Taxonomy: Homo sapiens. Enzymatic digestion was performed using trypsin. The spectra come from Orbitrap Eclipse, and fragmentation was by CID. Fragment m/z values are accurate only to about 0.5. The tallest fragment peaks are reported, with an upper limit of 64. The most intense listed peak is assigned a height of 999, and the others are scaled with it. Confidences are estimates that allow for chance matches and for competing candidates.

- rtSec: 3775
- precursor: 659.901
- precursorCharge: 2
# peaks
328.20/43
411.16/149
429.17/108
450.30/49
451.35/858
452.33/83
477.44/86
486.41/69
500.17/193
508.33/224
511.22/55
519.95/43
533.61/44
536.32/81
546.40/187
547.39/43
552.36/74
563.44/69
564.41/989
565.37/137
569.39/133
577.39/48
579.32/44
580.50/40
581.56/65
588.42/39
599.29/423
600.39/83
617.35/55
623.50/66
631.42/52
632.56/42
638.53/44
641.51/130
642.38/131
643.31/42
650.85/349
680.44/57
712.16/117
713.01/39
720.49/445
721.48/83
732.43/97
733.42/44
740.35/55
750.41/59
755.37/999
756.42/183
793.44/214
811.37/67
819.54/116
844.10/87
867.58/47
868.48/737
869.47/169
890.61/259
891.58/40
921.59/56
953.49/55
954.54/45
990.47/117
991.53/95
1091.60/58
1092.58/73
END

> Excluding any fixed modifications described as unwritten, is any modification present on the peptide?
Yes. Mods: a TMTpro tag on K9.

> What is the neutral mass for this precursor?
Subtract 1.00728 from the m/z and multiply the result by 2: 1317.787 Da.

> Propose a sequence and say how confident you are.
ILSHGGFRK(+304.21)
Confidence: 0.98
Other candidates: none

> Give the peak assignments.
451.35 -> y(1), 1092.58 -> y(7), 508.33 -> b(5), 565.37 -> b(6), 868.48 -> y(5) or b(8), 650.85 -> p-H2O^2, 452.33 -> y(1) 13C

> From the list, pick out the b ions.
b5 and b6.

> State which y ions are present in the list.
y1 and y7.

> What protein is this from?
Interleukin enhancer-binding factor 2 (ILF2, Q12905), residues 320 to 328.

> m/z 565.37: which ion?
That peak, m/z 565.37, is b(6): the first 6 residues (ILSHGG), charge 1+.